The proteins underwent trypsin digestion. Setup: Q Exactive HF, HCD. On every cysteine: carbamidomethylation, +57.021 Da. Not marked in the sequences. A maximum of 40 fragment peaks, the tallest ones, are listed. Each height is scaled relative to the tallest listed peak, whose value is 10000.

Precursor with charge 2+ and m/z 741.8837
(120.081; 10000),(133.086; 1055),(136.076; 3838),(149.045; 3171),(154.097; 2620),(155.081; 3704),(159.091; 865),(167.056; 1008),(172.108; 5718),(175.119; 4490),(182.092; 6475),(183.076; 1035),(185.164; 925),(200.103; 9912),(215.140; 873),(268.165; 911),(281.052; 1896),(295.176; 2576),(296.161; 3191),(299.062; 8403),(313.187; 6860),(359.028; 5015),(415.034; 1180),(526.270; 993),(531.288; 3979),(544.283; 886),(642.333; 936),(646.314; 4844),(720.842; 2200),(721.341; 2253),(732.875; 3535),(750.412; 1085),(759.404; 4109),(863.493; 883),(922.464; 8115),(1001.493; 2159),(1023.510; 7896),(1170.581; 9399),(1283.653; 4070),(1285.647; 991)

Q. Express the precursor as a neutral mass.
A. In daltons, 1481.753, from (m/z − 1.00728) × 2.

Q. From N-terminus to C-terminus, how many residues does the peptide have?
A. Length: 12 residues.

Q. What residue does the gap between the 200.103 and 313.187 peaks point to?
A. The gap is 113.084, which matches leucine or isoleucine (L/I), residue mass 113.084.

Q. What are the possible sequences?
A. QAIFTYLDQVER (99%)

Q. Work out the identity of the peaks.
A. 120.081 [imm F]; 136.076 [imm Y]; 172.108 [a2]; 175.119 [y1]; 182.092 [b2-H2O]; 183.076 [b2-NH3]; 200.103 [b2]; 295.176 [b3-H2O]; 296.161 [b3-NH3]; 313.187 [b3]; 531.288 [y4]; 642.333 [y10^2]; 646.314 [y5]; 732.875 [prec-H2O^2]; 759.404 [y6]; 922.464 [y7]; 1023.510 [y8]; 1170.581 [y9]; 1283.653 [y10]

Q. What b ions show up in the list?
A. b2 and b3.

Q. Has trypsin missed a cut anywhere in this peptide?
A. It has none.

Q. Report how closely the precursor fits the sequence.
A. The m/z calculates to 741.8830, so the error is +0.9 ppm.

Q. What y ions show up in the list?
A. y1, y4, y5, y6, y7, y8, y9 and y10.